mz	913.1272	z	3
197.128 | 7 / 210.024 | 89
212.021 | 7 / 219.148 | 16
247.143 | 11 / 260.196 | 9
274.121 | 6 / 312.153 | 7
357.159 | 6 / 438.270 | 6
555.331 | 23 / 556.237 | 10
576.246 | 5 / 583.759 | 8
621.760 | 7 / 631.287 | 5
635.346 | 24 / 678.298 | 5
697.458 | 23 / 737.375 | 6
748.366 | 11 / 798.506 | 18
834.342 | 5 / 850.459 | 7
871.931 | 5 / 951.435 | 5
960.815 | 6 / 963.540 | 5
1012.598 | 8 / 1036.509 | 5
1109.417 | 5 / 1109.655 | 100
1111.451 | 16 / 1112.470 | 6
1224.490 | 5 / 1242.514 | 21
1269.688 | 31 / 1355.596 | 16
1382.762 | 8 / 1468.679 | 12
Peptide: not identified
Precursor neutral mass: 2736.360 Da

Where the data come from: The analysed material came from Arabidopsis thaliana. The experiment used Q Exactive as its mass spectrometer.